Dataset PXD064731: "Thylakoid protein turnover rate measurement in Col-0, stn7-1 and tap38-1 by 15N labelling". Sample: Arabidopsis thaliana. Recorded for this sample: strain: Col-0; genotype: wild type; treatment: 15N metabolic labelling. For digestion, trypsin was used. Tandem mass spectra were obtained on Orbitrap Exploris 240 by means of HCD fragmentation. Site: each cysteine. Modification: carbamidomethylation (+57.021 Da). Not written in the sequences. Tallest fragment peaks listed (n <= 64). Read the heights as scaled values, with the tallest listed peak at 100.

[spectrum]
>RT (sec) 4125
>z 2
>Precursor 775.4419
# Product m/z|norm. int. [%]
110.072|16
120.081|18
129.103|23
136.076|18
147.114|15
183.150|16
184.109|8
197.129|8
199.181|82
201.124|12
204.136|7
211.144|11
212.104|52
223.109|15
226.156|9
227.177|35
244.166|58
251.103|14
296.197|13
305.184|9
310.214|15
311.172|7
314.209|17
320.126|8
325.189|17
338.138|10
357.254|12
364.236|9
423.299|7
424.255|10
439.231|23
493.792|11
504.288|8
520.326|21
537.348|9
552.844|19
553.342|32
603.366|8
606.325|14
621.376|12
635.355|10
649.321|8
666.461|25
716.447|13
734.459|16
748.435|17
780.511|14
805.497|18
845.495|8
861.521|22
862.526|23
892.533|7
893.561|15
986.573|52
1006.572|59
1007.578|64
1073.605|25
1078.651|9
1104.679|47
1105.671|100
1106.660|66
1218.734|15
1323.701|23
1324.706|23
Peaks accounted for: y1 at 147.114, y2 at 204.136, y3 at 305.184, y6 at 606.325, y10 at 986.573, y10^2 at 493.792, y11 at 1073.605, y13 at 1323.701, b2 at 227.177, b3 at 314.209, y1-18 at 129.103, b3-18 at 296.197, a2 at 199.181, int(SYS-18) at 320.126, int(SYS) at 338.138, Y immonium at 136.076, y13 13C at 1324.706
Match: LISYSPLGLGMLTGK (confidence 99%)
Monoisotopic mass: 1548.8586 Da
Mass error: +6.9 ppm
Intensity explained: 28%
Bond coverage: 8 of 14
Apparently also in the isolation window: LLHGVTIASGGVLPNINPVLLPK (3+), giving y2 at 244.166, y3 at 357.254, b3 at 364.236, b5 at 520.326, b6 at 621.376, y6 at 666.461, b7 at 734.459, b8 at 805.497, b9 at 892.533, b11 at 1006.572, y10 at 1104.679, b13 at 1218.734